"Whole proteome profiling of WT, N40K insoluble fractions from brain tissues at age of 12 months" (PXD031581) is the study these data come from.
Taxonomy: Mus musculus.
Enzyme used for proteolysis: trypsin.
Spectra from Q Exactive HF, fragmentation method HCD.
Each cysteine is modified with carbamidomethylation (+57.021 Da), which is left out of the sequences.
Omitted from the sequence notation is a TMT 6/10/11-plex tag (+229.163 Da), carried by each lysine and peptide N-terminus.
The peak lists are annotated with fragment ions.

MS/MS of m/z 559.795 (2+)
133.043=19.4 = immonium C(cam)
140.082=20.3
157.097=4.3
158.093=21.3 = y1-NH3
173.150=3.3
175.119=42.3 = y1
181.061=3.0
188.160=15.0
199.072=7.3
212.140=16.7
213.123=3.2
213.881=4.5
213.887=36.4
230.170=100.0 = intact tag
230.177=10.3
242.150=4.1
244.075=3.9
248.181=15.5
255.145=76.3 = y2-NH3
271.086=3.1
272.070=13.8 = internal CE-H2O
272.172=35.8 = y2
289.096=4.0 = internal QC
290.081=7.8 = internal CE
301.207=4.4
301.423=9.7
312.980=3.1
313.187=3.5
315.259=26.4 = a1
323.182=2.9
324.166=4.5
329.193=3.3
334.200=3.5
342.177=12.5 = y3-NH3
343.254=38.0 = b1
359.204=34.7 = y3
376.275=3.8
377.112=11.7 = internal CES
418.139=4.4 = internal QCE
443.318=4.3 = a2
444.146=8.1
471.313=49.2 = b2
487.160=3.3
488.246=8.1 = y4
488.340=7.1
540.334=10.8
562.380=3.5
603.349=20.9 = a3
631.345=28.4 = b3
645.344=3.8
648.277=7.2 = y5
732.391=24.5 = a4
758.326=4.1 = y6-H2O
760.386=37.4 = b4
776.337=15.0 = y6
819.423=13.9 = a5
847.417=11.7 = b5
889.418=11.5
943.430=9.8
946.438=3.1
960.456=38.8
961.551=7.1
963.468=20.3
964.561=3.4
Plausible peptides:
1. LQCESPR, very high
Modifications: only the fixed ones
Molecular formula: C43[13C]4H80N13[15N]O15S
Bonds covered: 6 of 6
Source protein: Protein phosphatase 1 regulatory subunit 29 (Elfn2, Q68FM6)
Residues: 213-219
Neutral mass: 1117.575 Da